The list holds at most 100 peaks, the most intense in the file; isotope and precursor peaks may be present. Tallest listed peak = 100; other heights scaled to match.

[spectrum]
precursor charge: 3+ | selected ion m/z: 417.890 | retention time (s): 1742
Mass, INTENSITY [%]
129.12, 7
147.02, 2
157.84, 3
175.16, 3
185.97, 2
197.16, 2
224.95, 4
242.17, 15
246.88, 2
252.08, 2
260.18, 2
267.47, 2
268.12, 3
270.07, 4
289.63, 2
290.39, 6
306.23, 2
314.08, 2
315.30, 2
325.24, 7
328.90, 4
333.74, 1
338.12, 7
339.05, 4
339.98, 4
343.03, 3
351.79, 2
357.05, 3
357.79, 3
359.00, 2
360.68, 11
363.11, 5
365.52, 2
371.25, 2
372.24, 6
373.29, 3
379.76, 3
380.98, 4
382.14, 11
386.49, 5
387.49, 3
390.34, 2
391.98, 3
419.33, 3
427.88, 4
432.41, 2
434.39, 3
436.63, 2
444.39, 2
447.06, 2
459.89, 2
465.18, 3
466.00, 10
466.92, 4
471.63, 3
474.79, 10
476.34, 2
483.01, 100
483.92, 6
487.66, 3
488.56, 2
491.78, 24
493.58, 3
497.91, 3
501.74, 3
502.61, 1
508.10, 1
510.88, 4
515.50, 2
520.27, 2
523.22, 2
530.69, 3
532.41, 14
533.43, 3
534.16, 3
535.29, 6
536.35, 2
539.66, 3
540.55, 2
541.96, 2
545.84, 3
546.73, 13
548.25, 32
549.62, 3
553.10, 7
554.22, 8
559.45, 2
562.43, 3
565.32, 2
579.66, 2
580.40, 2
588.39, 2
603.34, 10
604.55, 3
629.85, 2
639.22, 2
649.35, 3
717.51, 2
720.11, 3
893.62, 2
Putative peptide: [Carbamidomethyl]-VIQHNALEDR
Match probability: 85%
Calculated monoisotopic mass: 1250.6367 Da
Backbone bonds with an ion: 6 of 9
Fragment matches: 483.01 y8-H2O++, 548.25 y9++, 491.78 y8++, 242.17 a2, 532.41 y4, 360.68 b6++, 603.34 y5, 129.12 a1, 535.29 b4, 533.43 y4 M+1, 649.35 b5, 175.16 y1, 536.35 b4 M+1

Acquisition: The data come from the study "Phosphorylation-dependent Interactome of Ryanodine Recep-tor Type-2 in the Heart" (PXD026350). Origin (species): Mus musculus. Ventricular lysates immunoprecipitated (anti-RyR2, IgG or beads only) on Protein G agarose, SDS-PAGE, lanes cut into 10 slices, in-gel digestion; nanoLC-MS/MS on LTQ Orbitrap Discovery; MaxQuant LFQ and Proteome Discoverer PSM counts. Conditions of this sample: material: heart ventricle lysate. Digestion of the proteins employed trypsin. Acquired on LTQ Orbitrap Discovery with CID. Low-resolution MS/MS; allow 0.5 m/z on fragment masses.